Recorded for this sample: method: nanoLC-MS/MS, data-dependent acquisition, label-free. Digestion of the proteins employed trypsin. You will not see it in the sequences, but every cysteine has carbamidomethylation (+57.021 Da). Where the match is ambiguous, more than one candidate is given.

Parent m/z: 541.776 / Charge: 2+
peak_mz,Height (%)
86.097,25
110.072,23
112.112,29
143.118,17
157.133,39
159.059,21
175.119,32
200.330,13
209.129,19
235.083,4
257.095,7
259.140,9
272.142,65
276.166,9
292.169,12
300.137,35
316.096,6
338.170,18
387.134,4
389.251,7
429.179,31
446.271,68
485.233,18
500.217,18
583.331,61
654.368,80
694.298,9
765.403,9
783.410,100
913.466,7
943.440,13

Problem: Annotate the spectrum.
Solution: 783.410 -> y7 | 654.368 -> y6 | 446.271 -> y4 | 272.142 -> a2 | 583.331 -> y5 | 300.137 -> b2 | 175.119 -> y1 | 429.179 -> b3 | 112.112 -> a1 | 86.097 -> imm(L/I) | 110.072 -> imm(H) | 500.217 -> b4 | 943.440 -> y8 | 292.169 -> y5 2+ | 259.140 -> y2-NH3 | 276.166 -> y2 | 765.403 -> y7-H2O | 694.298 -> b6 | 389.251 -> y3

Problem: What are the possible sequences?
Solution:
1. [Delta:H(2)C(2)]-LCEAHGITR, 0.90

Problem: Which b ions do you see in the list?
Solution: b2, b3, b4 and b6.

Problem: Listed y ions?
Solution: y1, y2, y3, y4, y5, y6, y7 and y8.

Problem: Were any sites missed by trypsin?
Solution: No site was missed.

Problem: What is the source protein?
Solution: Major urinary protein (P02761), residues 156 to 164; it is shared, with other genes numbering 9.